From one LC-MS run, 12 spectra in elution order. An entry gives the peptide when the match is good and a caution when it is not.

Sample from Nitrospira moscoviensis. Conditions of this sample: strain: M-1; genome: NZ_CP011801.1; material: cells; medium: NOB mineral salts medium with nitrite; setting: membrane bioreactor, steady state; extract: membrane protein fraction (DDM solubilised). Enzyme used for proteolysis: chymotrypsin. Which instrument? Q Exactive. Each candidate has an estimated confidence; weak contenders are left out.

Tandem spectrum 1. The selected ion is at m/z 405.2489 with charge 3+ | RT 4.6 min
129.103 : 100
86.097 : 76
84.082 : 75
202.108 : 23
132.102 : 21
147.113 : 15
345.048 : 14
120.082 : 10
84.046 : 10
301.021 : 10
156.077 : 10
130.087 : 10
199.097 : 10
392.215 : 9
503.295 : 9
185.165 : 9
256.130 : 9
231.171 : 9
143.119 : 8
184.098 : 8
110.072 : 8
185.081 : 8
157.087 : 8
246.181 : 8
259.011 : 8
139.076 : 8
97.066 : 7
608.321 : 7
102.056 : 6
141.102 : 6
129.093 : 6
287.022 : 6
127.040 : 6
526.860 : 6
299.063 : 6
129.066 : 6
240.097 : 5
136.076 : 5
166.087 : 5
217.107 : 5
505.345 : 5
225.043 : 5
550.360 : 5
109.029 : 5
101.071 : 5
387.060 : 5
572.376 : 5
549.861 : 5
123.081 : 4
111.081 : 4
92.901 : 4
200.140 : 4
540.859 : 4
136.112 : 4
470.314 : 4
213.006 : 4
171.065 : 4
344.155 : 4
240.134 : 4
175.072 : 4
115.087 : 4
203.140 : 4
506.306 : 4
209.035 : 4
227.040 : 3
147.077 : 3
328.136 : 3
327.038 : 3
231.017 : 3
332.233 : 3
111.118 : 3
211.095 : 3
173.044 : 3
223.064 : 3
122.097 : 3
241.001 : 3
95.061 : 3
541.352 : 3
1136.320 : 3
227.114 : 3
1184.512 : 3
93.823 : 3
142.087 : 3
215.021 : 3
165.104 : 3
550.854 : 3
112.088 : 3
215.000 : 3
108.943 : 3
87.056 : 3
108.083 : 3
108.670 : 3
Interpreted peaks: nothing assigned
Possible identities: none found
Neutral mass: 1212.725 Da

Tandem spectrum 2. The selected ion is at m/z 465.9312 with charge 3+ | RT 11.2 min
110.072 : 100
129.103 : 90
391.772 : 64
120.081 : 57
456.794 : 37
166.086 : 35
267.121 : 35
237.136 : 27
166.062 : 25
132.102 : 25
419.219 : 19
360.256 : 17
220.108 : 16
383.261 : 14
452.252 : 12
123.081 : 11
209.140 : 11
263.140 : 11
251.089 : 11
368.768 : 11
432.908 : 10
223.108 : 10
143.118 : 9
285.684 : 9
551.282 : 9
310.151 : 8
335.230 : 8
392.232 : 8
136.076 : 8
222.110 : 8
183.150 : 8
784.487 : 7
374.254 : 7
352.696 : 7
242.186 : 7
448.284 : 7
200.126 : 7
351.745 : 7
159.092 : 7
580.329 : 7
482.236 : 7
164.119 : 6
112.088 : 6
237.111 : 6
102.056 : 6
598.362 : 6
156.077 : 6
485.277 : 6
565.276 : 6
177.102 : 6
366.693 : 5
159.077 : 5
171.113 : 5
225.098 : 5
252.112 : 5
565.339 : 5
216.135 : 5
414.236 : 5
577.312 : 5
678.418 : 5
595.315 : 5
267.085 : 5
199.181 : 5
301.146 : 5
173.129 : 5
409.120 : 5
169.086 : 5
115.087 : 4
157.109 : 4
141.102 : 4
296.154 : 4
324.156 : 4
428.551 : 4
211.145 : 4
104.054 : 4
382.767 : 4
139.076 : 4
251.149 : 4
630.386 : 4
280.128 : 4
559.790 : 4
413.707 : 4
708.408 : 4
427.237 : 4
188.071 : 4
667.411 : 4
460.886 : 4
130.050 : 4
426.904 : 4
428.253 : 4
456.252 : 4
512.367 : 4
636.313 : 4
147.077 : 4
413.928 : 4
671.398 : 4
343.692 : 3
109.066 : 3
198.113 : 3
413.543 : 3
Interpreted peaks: 166.09 = y1 +F, 223.11 = y2 +G, 324.16 = y3 +T, 452.25 = y4 +K, 565.34 = y5 +I, 678.42 = y6 +L, 580.33 = y10(2+), 432.91 = y11(3+) +H, 237.14 = b2 +VH, 209.14 = a2, 482.24 = int(HSKE), 102.06 = E immonium, 110.07 = H immonium, 120.08 = F immonium
Possible identities:
- VHSKEHLIKTGF	0.98
Molecular formula: C64H102N18O17; Share of listed intensity explained: 28%; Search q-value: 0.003; Neutral mass: 1394.772 Da

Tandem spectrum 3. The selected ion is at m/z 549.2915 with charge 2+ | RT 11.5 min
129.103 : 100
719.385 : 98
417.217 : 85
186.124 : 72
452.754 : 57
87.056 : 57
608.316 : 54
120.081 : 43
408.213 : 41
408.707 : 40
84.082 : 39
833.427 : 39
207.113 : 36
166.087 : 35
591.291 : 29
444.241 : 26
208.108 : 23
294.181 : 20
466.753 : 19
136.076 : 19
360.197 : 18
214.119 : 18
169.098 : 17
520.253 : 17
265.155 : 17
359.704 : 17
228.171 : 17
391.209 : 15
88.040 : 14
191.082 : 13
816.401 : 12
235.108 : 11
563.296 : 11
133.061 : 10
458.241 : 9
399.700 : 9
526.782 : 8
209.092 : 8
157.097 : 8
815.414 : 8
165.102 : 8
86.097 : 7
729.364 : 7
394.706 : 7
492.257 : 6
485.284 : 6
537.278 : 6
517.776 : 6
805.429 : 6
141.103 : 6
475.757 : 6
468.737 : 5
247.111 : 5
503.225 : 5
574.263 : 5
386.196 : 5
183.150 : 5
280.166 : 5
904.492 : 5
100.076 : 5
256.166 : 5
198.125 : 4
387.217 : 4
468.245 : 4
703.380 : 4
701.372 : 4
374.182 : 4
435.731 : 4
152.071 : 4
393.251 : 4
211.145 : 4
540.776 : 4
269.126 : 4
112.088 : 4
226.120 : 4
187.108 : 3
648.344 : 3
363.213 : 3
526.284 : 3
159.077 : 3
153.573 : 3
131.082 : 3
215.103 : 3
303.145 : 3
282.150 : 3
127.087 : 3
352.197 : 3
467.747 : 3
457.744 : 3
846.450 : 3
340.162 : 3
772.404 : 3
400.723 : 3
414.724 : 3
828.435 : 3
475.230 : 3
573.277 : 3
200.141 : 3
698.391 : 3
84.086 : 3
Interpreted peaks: 166.09 = y1 +F, 265.16 = y2 +V, 235.11 = b2 +AY, 391.21 = b3 +R, 520.25 = b4 +E, 591.29 = b5 +A, 719.39 = b6 +K, 360.20 = b6(2+), 833.43 = b7 +N, 417.22 = b7(2+), 466.75 = b8(2+) +V, 846.45 = y7-NH3, 374.18 = b3-NH3, 503.23 = b4-NH3, 573.28 = b5-H2O, 574.26 = b5-NH3, 701.37 = b6-H2O, 815.41 = b7-H2O, 816.40 = b7-NH3, 408.21 = b7-H2O(2+), 408.71 = b7-NH3(2+), 457.74 = b8-H2O(2+), 458.24 = b8-NH3(2+), 207.11 = a2, 363.21 = a3, 492.26 = a4, 563.30 = a5, 805.43 = a7, 540.78 = precursor-NH3(2+), 186.12 = int(NV-CO), 200.14 = int(AK), 214.12 = int(NV), 485.28 = int(REAK), 84.08 = K-NH3 immonium, 87.06 = N immonium, 112.09 = R-NH3 immonium, 120.08 = F immonium, 136.08 = Y immonium
Possible identities:
- AYREAKNVF	0.98
Molecular formula: C50H76N14O14; Share of listed intensity explained: 59%; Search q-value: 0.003; Neutral mass: 1096.568 Da

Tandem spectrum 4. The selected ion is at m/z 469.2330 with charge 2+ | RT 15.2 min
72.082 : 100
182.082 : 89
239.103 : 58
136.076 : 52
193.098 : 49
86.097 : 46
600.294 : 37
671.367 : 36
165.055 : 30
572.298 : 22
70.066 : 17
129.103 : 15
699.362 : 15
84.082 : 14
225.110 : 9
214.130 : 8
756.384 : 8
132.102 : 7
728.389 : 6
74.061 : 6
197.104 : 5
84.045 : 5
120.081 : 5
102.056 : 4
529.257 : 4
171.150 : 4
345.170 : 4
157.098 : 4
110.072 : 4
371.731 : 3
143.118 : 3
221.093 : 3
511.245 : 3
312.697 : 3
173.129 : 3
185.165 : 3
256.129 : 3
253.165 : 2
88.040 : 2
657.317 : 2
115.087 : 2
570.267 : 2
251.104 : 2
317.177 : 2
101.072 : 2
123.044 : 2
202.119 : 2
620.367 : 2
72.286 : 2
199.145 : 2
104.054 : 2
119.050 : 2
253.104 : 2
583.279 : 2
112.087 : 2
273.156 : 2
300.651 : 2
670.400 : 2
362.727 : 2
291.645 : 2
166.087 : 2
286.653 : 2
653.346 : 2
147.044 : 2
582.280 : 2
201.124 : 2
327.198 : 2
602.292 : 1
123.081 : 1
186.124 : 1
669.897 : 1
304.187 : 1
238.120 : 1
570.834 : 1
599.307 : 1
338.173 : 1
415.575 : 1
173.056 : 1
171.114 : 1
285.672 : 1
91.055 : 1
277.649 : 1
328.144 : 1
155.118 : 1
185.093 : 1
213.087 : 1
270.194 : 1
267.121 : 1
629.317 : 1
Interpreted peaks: 182.08 = y1 +Y, 239.10 = y2 +G, 338.17 = y3 +V, 214.13 = b2 +GR, 345.17 = b3 +M, 529.26 = b5 +PS, 600.29 = b6 +A, 300.65 = b6(2+), 699.36 = b7 +V, 756.38 = b8 +G, 221.09 = y2-H2O, 197.10 = b2-NH3, 328.14 = b3-NH3, 511.25 = b5-H2O, 256.13 = b5-H2O(2+), 582.28 = b6-H2O, 291.65 = b6-H2O(2+), 317.18 = a3, 572.30 = a6, 671.37 = a7, 728.39 = a8, 129.10 = int(VG-CO), 143.12 = int(AV-CO), 157.10 = int(VG), 171.11 = int(AV), 185.09 = int(PS), 70.07 = P immonium, 72.08 = V immonium, 104.05 = M immonium, 112.09 = R-NH3 immonium, 136.08 = Y immonium
Possible identities:
- GRMPSAVGY	0.95
Molecular formula: C40H64N12O12S; Share of listed intensity explained: 66%; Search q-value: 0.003; Neutral mass: 936.451 Da

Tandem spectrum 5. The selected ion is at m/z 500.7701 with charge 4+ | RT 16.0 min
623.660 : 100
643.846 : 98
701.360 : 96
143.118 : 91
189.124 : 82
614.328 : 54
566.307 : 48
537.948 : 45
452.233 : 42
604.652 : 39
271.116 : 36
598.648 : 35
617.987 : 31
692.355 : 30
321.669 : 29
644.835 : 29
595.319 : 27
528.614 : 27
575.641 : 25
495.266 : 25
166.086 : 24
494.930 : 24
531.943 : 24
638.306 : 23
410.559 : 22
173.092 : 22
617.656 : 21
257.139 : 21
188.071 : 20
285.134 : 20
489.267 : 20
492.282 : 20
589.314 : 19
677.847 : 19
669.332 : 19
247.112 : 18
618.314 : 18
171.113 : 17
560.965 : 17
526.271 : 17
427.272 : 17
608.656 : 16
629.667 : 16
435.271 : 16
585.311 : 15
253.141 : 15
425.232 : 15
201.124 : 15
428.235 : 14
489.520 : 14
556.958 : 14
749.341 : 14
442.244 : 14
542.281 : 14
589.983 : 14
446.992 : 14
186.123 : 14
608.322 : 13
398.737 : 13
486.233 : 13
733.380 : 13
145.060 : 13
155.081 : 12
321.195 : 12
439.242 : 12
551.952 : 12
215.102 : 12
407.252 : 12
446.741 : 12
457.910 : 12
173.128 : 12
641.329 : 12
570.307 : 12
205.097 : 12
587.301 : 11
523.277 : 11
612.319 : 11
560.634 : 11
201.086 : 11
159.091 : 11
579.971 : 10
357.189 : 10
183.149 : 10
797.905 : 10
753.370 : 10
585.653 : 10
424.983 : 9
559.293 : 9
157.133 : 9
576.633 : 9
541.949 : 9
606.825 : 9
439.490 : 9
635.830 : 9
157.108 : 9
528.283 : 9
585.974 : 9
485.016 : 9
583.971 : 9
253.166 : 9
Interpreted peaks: 189.12 = y2 +GL, 559.29 = y10(2+), 201.09 = b2 +AE, 357.19 = b3 +R, 486.23 = b4 +E, 321.67 = b5(2+) +R, 442.24 = b7(2+) +QL, 542.28 = b9(2+) +AE, 677.85 = b11(2+) +RD, 452.23 = b11(3+), 494.93 = b12(3+) +K, 537.95 = b13(3+) +E, 575.64 = b14(3+) +L, 604.65 = b15(3+) +S, 623.66 = b16(3+) +G, 171.11 = y2-H2O, 753.37 = b6-NH3, 669.33 = b11-NH3(2+), 733.38 = b12-NH3(2+), 797.91 = b13-NH3(2+), 173.09 = a2, 495.27 = b12(3+) 13C
Possible identities:
- AERERQLAERDKELSGL	0.98
Molecular formula: C82H142N28O30; Share of listed intensity explained: 28%; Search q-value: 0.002; Neutral mass: 1999.051 Da

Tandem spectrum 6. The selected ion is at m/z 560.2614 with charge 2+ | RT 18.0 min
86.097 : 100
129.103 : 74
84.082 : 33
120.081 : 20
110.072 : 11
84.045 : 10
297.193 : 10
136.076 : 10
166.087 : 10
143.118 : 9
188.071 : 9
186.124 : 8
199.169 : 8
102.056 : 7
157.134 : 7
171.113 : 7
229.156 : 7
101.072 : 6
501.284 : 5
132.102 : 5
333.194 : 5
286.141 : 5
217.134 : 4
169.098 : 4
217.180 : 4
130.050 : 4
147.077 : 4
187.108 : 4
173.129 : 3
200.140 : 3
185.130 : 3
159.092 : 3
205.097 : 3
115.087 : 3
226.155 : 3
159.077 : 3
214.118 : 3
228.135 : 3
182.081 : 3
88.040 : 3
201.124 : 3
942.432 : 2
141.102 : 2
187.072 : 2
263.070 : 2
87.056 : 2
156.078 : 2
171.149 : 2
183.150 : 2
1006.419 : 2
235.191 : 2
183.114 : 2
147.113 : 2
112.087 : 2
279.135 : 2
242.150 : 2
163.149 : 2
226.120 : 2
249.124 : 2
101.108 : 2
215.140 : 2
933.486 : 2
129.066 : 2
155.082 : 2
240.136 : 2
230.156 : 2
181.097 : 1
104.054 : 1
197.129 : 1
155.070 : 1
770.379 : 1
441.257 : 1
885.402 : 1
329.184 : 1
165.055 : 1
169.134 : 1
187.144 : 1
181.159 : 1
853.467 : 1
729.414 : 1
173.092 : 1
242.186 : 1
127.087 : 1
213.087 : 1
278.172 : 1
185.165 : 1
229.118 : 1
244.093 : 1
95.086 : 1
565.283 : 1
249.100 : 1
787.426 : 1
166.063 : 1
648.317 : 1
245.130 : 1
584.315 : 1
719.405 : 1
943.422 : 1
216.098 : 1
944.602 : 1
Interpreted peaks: 205.10 = y1 +W, 333.19 = y2 +K, 501.28 = y4 +PA, 648.32 = y5 +M[Oxidation], 171.11 = b2 +LG, 286.14 = b3 +D, 770.38 = y7-CH4SO, 942.43 = y9-CH4SO, 143.12 = a2, 244.09 = int(GDA), 297.19 = int(PAK), 84.08 = K-NH3 immonium, 86.10 = L/I immonium, 88.04 = D immonium, 101.11 = K immonium, 104.05 = M immonium, 159.09 = W immonium
Possible identities:
- LGDADM[Oxidation]PAKW	0.95
Molecular formula: C49H74N12O16S; Share of listed intensity explained: 37%; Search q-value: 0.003; Neutral mass: 1118.508 Da

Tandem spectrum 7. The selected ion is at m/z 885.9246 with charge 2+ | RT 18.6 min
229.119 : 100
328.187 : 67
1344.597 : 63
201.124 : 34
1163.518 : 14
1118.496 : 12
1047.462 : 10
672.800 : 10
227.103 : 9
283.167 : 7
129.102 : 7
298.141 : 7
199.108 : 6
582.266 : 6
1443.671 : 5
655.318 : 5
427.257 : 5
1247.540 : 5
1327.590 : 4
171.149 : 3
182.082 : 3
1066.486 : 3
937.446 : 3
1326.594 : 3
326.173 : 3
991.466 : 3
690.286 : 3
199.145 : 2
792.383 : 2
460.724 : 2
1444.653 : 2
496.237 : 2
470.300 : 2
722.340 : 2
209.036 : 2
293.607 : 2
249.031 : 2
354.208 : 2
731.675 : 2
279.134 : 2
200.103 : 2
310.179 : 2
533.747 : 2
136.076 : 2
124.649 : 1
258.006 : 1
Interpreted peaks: 182.08 = y1 +Y, 690.29 = y6, 1047.46 = y10, 1118.50 = y11 +A, 1247.54 = y12 +E, 1344.60 = y13 +P, 672.80 = y13(2+), 1443.67 = y14 +V, 722.34 = y14(2+), 229.12 = b2 +DL, 328.19 = b3 +V, 427.26 = b4 +V, 1326.59 = y13-H2O, 310.18 = b3-H2O, 201.12 = a2, 171.15 = int(VV-CO), 199.11 = int(PE-CO), 199.15 = int(VV), 200.10 = int(QA), 227.10 = int(PE), 298.14 = int(PEA), 326.17 = int(VPE), 136.08 = Y immonium, 1327.59 = y13-H2O 13C
Possible identities:
- DLVVPEAGGSRHQAGDY	0.99
Molecular formula: C75H115N23O27; Share of listed intensity explained: 83%; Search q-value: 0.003; Neutral mass: 1769.835 Da

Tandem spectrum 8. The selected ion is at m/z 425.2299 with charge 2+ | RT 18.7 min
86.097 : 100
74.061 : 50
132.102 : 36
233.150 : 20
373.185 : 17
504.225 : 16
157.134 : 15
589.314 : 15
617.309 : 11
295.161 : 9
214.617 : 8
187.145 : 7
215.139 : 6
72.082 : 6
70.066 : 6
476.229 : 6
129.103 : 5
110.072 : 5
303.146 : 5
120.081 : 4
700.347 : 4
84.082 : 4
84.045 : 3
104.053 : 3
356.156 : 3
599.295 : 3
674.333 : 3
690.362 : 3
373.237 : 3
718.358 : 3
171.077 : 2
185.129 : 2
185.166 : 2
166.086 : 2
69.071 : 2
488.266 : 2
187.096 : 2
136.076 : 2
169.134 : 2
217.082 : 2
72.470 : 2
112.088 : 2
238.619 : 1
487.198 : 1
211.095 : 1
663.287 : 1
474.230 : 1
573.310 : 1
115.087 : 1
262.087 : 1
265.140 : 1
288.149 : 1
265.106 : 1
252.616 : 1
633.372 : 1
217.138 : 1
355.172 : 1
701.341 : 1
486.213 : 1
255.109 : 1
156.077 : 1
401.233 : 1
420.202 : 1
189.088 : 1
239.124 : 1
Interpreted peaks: 132.10 = y1 +L, 233.15 = y2 +T, 633.37 = y5 +RMI, 217.08 = b2 +TD, 373.19 = b3 +R, 504.23 = b4 +M, 252.62 = b4(2+), 617.31 = b5 +I, 718.36 = b6 +T, 215.14 = y2-H2O, 355.17 = b3-H2O, 356.16 = b3-NH3, 486.21 = b4-H2O, 487.20 = b4-NH3, 599.30 = b5-H2O, 700.35 = b6-H2O, 74.06 = a1, 189.09 = a2, 476.23 = a4, 589.31 = a5, 690.36 = a6, 288.15 = int(RM), 401.23 = int(RMI), 86.10 = L/I immonium, 104.05 = M immonium, 112.09 = R-NH3 immonium
Possible identities:
- TDRMITL	0.80
Neutral mass: 848.445 Da

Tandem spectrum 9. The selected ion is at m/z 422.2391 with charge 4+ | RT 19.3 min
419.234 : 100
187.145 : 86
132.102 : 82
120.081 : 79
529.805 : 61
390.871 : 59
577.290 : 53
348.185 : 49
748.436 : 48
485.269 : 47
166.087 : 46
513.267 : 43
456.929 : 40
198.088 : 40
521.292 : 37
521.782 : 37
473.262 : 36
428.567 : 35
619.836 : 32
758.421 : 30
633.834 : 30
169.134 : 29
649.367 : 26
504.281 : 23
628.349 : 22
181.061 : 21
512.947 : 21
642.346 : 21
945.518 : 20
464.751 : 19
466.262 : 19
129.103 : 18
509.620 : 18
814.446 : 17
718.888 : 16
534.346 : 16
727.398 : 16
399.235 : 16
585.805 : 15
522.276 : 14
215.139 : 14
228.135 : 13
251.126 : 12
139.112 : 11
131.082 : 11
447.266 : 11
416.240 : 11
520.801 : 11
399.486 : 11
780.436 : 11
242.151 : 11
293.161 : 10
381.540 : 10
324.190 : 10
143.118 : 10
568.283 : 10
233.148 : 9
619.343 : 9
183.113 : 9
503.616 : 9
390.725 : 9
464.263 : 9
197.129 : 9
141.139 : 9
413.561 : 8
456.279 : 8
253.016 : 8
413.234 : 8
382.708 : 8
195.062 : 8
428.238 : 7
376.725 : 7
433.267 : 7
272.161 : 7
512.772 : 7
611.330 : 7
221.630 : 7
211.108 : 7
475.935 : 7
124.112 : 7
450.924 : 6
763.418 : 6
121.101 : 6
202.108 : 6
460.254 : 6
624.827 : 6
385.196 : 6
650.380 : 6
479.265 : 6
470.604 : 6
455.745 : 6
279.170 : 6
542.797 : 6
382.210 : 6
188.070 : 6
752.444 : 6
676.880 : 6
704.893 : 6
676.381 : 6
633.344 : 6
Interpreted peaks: 132.10 = y1 +L, 233.15 = y2 +T, 221.63 = b3(2+) +ERR, 464.26 = b7(2+), 348.19 = b8(3+) +D, 585.81 = b9(2+) +Q, 390.87 = b9(3+), 642.35 = b10(2+) +L, 428.57 = b10(3+), 466.26 = b11(3+) +I, 727.40 = b12(2+) +G, 485.27 = b12(3+), 215.14 = y2-H2O, 272.16 = y3-H2O, 455.75 = b7-NH3(2+), 512.77 = b8-H2O(2+), 513.27 = b8-NH3(2+), 577.29 = b9-NH3(2+), 633.34 = b10-H2O(2+), 633.83 = b10-NH3(2+), 718.89 = b12-NH3(2+)
Possible identities:
- ERRLSERDQLIGTL	0.95
Molecular formula: C70H124N24O24; Share of listed intensity explained: 29%; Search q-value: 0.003; Neutral mass: 1684.927 Da

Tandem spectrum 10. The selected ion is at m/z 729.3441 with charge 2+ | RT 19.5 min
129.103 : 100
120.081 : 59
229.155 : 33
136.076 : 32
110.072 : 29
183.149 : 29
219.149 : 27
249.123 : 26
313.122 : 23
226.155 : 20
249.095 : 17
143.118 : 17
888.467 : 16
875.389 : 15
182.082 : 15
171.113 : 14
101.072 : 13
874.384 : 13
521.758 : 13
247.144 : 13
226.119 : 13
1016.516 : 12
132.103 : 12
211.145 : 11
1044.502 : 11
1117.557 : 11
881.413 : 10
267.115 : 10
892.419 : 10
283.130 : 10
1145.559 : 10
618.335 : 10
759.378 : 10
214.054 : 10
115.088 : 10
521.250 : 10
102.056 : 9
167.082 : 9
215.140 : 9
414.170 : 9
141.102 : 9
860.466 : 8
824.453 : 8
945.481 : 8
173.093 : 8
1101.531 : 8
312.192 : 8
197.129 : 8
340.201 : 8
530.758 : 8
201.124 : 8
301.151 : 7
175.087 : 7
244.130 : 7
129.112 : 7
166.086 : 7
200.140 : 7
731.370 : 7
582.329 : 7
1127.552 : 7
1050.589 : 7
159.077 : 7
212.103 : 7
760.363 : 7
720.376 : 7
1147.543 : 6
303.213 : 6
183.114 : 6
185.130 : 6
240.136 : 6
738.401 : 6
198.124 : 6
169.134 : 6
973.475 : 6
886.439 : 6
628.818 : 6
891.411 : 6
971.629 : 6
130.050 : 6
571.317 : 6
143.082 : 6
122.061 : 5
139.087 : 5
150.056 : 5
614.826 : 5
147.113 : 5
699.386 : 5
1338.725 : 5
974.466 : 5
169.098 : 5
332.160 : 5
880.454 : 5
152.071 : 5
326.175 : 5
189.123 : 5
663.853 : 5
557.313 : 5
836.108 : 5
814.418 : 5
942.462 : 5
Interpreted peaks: 166.09 = y1 +F, 313.12 = y2 +M[Oxidation], 414.17 = y3 +T, 247.14 = b2 +VF, 618.34 = b5 +NTR, 886.44 = b8 +GPN, 973.48 = b9 +S, 1044.50 = b10 +A, 1145.56 = b11 +T, 249.12 = y2-CH4SO, 1147.54 = y11-CH4SO, 1127.55 = b11-H2O, 219.15 = a2, 120.08 = F immonium, 129.11 = R immonium
Possible identities:
- VFNTRGPNSATM[Oxidation]F	0.80
Neutral mass: 1456.674 Da

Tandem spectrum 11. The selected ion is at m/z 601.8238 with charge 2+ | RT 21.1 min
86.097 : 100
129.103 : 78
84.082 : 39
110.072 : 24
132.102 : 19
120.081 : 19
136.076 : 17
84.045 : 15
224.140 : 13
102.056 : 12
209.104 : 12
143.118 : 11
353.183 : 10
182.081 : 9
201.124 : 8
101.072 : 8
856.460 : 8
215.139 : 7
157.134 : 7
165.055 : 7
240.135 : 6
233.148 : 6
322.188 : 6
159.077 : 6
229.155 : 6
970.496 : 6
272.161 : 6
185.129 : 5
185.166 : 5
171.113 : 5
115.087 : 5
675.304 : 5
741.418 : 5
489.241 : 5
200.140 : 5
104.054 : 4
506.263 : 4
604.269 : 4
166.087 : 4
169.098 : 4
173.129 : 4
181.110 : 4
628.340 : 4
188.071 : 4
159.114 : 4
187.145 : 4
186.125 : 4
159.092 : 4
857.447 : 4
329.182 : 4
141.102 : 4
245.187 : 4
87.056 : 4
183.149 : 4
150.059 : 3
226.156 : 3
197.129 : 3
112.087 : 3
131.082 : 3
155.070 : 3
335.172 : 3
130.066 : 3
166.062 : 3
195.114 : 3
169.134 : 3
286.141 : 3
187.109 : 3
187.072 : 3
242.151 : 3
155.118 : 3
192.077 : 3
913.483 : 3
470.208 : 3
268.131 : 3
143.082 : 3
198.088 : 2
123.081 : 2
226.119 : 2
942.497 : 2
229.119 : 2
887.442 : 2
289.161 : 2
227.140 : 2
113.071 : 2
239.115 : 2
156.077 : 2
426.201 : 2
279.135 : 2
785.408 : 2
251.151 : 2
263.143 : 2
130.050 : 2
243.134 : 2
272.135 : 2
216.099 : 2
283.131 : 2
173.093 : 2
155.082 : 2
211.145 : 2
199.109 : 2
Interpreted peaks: 132.10 = y1 +L, 233.15 = y2 +T, 171.11 = b2 +AV, 286.14 = b3 +D, 628.34 = b6 +RVS, 741.42 = b7 +I, 856.46 = b8 +D, 913.48 = b9 +G, 970.50 = b10 +G, 215.14 = y2-H2O, 272.16 = y3-H2O, 329.18 = y4-H2O, 268.13 = b3-H2O, 143.12 = a2, 942.50 = a10, 198.09 = int(GGT-H2O), 216.10 = int(GGT), 86.10 = L/I immonium, 112.09 = R-NH3 immonium
Possible identities:
- AVDRVSIDGGTL	0.98
Molecular formula: C50H87N15O19; Share of listed intensity explained: 28%; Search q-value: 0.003; Neutral mass: 1201.633 Da

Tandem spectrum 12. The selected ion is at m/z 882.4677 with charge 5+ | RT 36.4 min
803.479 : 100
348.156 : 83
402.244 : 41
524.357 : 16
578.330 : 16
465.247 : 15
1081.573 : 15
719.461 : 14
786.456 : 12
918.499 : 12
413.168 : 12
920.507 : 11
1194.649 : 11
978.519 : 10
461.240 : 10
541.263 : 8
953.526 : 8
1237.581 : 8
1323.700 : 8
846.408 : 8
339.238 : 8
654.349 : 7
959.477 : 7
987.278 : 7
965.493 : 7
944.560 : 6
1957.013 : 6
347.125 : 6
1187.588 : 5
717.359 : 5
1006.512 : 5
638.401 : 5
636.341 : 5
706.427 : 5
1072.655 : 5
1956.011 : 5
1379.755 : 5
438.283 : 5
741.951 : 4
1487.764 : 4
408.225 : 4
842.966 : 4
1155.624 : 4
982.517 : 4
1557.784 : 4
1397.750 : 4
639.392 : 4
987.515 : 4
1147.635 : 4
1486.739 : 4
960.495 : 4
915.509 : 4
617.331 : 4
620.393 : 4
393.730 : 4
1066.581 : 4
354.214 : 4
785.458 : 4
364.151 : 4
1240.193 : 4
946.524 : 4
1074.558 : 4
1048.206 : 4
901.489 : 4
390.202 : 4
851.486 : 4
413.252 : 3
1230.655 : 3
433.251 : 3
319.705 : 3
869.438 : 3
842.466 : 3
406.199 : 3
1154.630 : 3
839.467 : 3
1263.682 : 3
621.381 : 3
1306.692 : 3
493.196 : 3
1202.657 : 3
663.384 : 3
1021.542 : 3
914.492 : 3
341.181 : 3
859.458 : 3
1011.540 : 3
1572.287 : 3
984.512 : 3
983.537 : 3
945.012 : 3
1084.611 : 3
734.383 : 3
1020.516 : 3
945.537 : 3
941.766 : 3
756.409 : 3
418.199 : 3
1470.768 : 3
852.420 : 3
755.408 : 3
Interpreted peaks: nothing assigned
Possible identities: unidentified
Neutral mass: 4407.302 Da